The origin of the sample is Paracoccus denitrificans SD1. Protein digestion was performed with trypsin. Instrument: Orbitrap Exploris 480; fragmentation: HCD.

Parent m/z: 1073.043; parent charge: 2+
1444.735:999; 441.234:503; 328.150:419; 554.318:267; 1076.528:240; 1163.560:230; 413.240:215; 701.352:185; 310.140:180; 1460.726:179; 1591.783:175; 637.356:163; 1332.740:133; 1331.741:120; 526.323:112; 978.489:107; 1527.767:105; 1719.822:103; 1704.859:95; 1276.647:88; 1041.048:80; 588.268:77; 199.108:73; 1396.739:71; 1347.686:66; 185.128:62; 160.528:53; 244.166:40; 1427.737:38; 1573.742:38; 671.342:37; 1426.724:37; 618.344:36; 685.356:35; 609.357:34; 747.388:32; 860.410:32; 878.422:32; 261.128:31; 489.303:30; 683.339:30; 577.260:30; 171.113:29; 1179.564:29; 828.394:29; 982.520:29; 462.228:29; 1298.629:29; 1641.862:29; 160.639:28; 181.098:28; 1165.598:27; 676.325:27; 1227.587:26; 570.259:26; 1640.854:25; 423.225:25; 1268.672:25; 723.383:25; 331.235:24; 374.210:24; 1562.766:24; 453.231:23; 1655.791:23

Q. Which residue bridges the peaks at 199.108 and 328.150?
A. It works out to 129.042, which fits glutamate (E) (residue mass 129.043).

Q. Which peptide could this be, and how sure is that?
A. {"PTEILM[Oxidation]PALSPTMEEGTLAK": "99%"}

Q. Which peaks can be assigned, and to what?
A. 171.113 -> a2 | 181.098 -> b2-H2O | 185.128 -> internal AL | 199.108 -> b2 | 261.128 -> internal LM[Oxidation] | 310.140 -> b3-H2O | 328.150 -> b3 | 331.235 -> y3 | 374.210 -> internal ILM[Oxidation] | 413.240 -> a4 | 423.225 -> b4-H2O | 441.234 -> b4 | 489.303 -> y5 | 526.323 -> a5 | 554.318 -> b5 | 618.344 -> y6 | 637.356 -> b6-CH4SO | 683.339 -> b6-H2O | 701.352 -> b6 | 747.388 -> y7 | 860.410 -> y8-H2O | 878.422 -> y8 | 982.520 -> b9 | 1041.048 -> p-CH4SO++ | 1076.528 -> y10 | 1163.560 -> y11 | 1276.647 -> y12 | 1347.686 -> y13 | 1426.724 -> y14-H2O | 1427.737 -> y14-H2O isotope | 1444.735 -> y14 | 1527.767 -> y15-CH4SO | 1591.783 -> y15 | 1640.854 -> y16-CH4SO | 1641.862 -> y16-CH4SO isotope | 1704.859 -> y16